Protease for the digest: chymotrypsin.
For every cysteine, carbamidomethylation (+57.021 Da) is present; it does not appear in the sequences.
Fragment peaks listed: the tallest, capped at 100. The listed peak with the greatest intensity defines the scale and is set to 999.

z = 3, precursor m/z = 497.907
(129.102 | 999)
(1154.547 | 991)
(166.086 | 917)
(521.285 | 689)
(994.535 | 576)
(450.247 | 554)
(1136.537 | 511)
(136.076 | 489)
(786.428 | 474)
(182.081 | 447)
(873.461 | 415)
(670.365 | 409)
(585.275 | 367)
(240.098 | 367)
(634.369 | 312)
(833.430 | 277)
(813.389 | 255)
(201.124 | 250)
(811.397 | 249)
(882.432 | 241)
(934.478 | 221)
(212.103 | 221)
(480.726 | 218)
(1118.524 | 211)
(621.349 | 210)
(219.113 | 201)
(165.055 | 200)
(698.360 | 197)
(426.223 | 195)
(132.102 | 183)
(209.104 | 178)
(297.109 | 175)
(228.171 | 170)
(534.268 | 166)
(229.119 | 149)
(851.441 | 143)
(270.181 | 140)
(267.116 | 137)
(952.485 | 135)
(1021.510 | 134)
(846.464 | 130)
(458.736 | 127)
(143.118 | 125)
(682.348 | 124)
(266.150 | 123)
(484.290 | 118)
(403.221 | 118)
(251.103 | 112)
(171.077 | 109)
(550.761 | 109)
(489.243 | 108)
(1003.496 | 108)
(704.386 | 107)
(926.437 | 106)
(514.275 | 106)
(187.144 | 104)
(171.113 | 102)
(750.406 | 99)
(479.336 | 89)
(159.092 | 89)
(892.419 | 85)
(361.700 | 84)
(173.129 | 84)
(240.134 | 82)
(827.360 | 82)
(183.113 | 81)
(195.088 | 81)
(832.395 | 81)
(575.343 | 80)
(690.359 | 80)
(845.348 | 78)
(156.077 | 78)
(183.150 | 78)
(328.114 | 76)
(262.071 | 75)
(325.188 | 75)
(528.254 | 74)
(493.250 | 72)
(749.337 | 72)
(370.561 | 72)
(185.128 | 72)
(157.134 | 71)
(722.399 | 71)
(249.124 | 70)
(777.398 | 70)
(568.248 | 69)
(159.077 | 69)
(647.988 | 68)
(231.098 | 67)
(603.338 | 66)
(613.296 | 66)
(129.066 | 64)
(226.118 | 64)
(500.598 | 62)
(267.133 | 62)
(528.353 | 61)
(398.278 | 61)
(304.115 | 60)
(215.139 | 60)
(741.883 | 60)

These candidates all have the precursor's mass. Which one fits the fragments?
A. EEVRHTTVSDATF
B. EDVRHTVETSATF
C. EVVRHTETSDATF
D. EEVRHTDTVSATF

C, peptide EVVRHTETSDATF. Ion types: b and y; matched: 5 for A, 5 for B, 12 for C and 5 for D.

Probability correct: 99%
Assigned peaks:
- 166.086: y1
- 201.124: a2
- 229.119: b2
- 249.124: y2-H2O
- 267.133: y2
- 304.115: TSD internal
- 361.700: b6^2
- 426.223: b7^2
- 484.290: b4
- 603.338: b5-H2O
- 613.296: b11^2
- 621.349: b5
- 704.386: b6-H2O
- 722.399: b6
- 833.430: b7-H2O
- 851.441: b7
- 934.478: b8-H2O
- 952.485: b8
- 1021.510: b9-H2O
- 1136.537: b10-H2O
- 1154.547: b10